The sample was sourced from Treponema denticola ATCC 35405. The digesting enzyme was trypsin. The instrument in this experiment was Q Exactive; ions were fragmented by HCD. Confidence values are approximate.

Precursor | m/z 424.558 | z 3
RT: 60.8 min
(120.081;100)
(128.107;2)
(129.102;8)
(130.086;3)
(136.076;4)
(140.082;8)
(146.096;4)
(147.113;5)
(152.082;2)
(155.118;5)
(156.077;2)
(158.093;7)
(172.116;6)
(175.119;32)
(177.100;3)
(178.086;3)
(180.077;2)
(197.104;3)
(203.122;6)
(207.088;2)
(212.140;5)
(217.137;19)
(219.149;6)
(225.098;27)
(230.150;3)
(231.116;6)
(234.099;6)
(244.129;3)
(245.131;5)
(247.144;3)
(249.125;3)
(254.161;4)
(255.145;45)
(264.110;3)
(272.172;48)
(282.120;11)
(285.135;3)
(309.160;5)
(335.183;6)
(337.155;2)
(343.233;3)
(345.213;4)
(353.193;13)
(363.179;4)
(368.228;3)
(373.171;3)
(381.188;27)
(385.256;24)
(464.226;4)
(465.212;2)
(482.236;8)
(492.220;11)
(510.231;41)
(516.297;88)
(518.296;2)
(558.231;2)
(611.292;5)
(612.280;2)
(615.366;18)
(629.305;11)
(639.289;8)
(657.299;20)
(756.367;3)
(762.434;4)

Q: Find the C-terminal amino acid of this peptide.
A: Arginine [R].

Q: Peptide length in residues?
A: 11 amino acid residues.

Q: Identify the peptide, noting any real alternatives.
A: HSGVEFVMIPR, 0.99

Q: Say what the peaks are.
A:
  175.119 y1
  272.172 y2
  385.256 y3
  516.297 y4
  615.366 y5
  762.434 y6
  225.098 b2
  282.120 b3
  381.188 b4
  510.231 b5
  657.299 b6
  756.367 b7
  158.093 y1-NH3
  254.161 y2-H2O
  255.145 y2-NH3
  368.228 y3-NH3
  207.088 b2-H2O
  264.110 b3-H2O
  363.179 b4-H2O
  492.220 b5-H2O
  639.289 b6-H2O
  197.104 a2
  353.193 a4
  482.236 a5
  629.305 a6
  203.122 int(VM-CO)
  217.137 int(MI-CO)
  219.149 int(FV-CO)
  231.116 int(VM)
  244.129 int(SGV)
  245.131 int(MI)
  247.144 int(FV)
  373.171 int(SGVE)
  120.081 immonium F

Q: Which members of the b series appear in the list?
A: b2, b3, b4, b5, b6 and b7.

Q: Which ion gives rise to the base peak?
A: Identity of m/z 120.081: immonium F - the immonium ion of phenylalanine.

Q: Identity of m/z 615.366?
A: m/z 615.366 is y5: the last 5 residues (VMIPR), charge 1+.

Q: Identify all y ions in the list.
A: y1, y2, y3, y4, y5 and y6.